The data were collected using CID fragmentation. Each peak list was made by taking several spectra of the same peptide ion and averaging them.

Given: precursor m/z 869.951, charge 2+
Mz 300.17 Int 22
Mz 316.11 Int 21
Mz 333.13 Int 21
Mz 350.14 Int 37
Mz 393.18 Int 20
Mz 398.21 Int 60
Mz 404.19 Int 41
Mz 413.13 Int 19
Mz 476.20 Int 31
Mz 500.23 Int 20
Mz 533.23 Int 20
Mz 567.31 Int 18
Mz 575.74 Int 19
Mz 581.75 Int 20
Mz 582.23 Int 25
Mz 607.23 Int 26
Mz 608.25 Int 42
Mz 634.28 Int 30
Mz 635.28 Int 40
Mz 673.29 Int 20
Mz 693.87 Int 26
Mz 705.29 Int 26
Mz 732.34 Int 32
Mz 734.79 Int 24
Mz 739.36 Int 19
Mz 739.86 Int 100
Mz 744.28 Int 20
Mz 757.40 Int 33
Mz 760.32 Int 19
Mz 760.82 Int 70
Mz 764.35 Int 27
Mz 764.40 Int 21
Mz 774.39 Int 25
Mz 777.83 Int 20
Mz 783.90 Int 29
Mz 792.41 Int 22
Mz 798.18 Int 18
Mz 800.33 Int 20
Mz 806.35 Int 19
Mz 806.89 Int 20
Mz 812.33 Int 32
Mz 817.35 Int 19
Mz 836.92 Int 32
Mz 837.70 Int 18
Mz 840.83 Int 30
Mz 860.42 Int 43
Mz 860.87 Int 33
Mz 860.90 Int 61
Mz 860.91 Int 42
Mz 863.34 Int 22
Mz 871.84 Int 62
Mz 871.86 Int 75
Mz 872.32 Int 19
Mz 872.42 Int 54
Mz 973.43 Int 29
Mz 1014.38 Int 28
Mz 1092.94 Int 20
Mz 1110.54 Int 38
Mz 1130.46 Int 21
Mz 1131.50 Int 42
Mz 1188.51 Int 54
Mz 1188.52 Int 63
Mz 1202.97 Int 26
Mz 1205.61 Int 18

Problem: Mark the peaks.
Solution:
y3 404.19
y4 533.23
y5 634.28
y7 860.42
y13^2+ 739.86
b3 398.21
b7 792.41
b7-18 774.39
prec-18^2+ 860.91

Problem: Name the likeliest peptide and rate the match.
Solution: IFHHGSISLITEPC(cam)K - 99%

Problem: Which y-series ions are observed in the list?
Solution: y3, y4, y5, y7 and y13.

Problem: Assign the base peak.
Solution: The peak at m/z 739.86 comes from y13^2+, that is, the last 13 residues (HHGSISLITEPCK), charge 2+.

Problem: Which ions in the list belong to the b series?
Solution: b3 and b7.